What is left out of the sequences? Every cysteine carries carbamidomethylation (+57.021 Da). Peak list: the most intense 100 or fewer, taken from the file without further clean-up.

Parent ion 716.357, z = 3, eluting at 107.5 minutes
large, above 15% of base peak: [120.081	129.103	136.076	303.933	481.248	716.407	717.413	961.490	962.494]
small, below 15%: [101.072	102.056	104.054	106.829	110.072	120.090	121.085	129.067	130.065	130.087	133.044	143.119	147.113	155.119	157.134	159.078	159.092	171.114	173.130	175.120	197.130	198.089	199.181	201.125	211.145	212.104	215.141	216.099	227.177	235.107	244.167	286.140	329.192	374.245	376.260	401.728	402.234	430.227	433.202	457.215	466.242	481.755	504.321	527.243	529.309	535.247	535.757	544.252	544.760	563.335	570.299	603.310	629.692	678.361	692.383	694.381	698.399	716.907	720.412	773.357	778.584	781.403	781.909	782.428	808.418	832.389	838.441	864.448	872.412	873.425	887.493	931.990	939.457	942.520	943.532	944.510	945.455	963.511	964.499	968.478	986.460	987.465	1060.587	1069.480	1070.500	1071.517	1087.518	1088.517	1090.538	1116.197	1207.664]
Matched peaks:
175.120 y1 +R
563.335 y4 +QLF
678.361 y5 +D
864.448 y6 +W
961.490 y7 +P
481.248 y7(2+)
216.099 b2 +NT
466.242 b4 +HL
773.357 b6 +CF
872.412 b7 +V
986.460 b8 +N
1087.518 b9 +T
544.252 b9(2+)
198.089 b2-H2O
1069.480 b9-H2O
535.247 b9-H2O(2+)
101.072 Imm-Q
110.072 Imm-H
120.081 Imm-F
133.044 Imm-C(cam)
159.092 Imm-W
121.085 Imm-F M+1
481.755 y7(2+) M+1
962.494 y7 M+1
987.465 b8 M+1
1088.517 b9 M+1
Best candidate: NTHLCFVNTVPWDQLFR [very high, 99%]
Modifications: only the fixed ones; Elemental formula: C98H143N27O26S; Share of listed intensity explained: 38%; Bonds covered: 11 of 16; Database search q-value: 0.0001; Organism: Mus musculus; Order not fixed by the main ion series: N1-T2, H3-L4, C5-F6, Q14-F16

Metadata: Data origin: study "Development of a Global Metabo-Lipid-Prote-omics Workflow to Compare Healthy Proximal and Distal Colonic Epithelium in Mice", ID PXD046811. Biological source: Mus musculus. Recorded for this sample: genotype: wild type; health: healthy. Digestion of the proteins employed trypsin. Data were collected with HCD fragmentation on Q Exactive HF-X.